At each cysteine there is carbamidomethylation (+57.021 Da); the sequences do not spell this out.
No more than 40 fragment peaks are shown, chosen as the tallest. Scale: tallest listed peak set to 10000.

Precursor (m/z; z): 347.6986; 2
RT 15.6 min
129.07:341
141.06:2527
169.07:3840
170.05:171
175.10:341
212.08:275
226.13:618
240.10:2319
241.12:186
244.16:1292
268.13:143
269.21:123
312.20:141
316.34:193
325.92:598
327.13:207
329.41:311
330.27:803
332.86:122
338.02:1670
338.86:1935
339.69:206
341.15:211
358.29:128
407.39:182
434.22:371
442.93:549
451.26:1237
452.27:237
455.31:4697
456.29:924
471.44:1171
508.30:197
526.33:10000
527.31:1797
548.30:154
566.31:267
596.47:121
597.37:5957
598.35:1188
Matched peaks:
244.16  y2 +PK
455.31  y4 +PN
526.33  y5 +A
597.37  y6 +A
169.07  b2 +PA
240.10  b3 +A
451.26  b5 +PN
548.30  b6 +P
129.07  y1-H2O
226.13  y2-H2O
341.15  y3-NH3
434.22  b5-NH3
141.06  a2
212.08  a3
338.86  parent-H2O(2+)
452.27  b5 iso1
456.29  y4 iso1
527.31  y5 iso1
598.35  y6 iso1
Best hit: PAAPNPK
Estimated confidence: confident
PTMs: none | Formula: C31H51N9O9 | Calculated monoisotopic mass: 693.3810 Da | Precursor error: +2.4 ppm | Intensity explained: 84% | Backbone bonds with an ion: 5 of 6 | Observed mass: 693.383 Da

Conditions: Origin (species): Mycobacterium tuberculosis variant bovis BCG. Recorded for this sample: strain: BCG; material: membrane vesicles; extract: SDS-PAGE in-gel tryptic digest. Proteolysis was carried out with trypsin. The data come from LTQ Orbitrap Velos Pro. Fragments were measured at unit resolution, so match them within 0.5 m/z.